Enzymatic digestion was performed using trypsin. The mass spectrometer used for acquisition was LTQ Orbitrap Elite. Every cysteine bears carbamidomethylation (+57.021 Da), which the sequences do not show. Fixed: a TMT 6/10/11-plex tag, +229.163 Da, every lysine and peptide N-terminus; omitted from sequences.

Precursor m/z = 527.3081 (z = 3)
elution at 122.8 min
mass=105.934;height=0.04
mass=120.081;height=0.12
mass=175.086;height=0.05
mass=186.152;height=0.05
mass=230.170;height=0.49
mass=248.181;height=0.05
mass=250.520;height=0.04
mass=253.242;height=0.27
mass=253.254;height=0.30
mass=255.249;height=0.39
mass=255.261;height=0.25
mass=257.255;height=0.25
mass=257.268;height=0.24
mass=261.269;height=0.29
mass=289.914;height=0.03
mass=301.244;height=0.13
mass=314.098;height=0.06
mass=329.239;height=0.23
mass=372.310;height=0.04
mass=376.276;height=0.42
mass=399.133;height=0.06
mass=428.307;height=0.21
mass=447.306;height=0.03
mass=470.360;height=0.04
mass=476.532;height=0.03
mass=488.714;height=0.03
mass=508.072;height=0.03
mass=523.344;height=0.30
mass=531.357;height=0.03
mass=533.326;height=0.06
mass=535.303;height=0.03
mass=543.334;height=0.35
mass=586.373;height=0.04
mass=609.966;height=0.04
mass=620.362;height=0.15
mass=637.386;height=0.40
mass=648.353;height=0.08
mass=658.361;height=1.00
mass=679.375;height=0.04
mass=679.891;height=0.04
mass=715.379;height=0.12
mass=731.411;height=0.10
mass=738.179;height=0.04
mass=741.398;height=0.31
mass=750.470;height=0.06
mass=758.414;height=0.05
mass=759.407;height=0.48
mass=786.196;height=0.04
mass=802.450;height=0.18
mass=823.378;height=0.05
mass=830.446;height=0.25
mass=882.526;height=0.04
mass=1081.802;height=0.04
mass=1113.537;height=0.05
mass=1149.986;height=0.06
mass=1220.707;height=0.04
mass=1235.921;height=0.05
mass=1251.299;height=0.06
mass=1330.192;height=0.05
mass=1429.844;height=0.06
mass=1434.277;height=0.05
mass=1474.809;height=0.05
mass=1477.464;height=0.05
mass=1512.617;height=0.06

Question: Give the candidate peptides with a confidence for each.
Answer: VVDDTAINFK [99%]

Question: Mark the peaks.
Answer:
- 376.28: y_1 +K
- 523.34: y_2 +F
- 637.39: y_3 +N
- 750.47: y_4 +I
- 329.24: b_1 +V
- 428.31: b_2 +V
- 543.33: b_3 +D
- 658.36: b_4 +D
- 759.41: b_5 +T
- 830.45: b_6 +A
- 620.36: y_3-NH3
- 741.40: b_5-H2O
- 301.24: a_1
- 731.41: a_5
- 802.45: a_6
- 120.08: immonium F
- 230.17: intact tag

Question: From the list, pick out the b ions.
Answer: b1, b2, b3, b4, b5 and b6.